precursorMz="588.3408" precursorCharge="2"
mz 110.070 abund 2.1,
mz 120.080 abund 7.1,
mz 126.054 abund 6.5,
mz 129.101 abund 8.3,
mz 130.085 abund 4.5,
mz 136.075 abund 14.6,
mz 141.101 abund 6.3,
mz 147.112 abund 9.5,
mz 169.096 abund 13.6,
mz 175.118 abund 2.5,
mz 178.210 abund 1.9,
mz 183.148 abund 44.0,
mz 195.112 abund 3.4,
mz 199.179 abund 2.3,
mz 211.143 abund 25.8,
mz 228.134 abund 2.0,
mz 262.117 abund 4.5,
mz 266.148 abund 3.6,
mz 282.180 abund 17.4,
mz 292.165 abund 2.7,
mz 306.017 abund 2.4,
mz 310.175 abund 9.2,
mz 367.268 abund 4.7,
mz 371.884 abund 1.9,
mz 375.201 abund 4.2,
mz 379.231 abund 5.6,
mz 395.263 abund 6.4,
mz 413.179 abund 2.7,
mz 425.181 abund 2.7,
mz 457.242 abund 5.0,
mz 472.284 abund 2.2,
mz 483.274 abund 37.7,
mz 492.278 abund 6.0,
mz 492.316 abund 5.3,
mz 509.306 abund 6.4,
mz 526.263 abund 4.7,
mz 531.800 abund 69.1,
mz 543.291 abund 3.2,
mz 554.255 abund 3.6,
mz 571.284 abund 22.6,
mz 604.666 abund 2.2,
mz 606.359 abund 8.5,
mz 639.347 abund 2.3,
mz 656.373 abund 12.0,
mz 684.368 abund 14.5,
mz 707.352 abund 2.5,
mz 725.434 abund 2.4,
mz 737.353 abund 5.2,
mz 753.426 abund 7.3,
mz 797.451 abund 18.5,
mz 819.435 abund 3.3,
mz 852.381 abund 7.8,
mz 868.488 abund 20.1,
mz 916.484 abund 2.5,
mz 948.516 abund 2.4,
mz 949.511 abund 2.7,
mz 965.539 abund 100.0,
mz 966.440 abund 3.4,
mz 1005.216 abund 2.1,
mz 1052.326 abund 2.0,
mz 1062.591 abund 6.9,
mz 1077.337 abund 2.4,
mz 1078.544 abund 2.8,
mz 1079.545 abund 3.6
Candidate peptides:
#1 IPPALINFYK [0.99]
PTMs: none
Precursor mass error: -6.8 ppm
Intensity explained: 85%
Taxon: Flavobacterium johnsoniae
Neutral mass: 1174.667 Da
Identified fragments: immonium F 120.080, y1-H2O 129.101, y1-NH3 130.085, immonium Y 136.075, internal-PA-CO 141.101, y1 147.112, internal-PA 169.096, a2 183.148, internal-PP 195.112, b2 211.143, internal-IN 228.134, internal-NF 262.117, internal-PPA 266.148, internal-PAL 282.180, y2-H2O 292.165, y2 310.175, internal-INF 375.201, b4 379.231, internal-PALI 395.263, internal-NFY 425.181, y3 457.242, y8^2 483.274, b5 492.316, internal-PALIN 509.306, y9^2 531.800, y4-NH3 554.255, y4 571.284, internal-PPALIN 606.359, internal-PALINF 656.373, y5 684.368, y6 797.451, y7 868.488, y8-NH3 948.516, y8-NH3+i 949.511, y8 965.539, y9 1062.591

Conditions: The sample under study is from Flavobacterium johnsoniae UW101. Sample conditions: strain: UW101; material: soluble fraction; extract: SDS-PAGE gel bands, trypsin digest. Digestion protease: trypsin. Run on Orbitrap Fusion Lumos.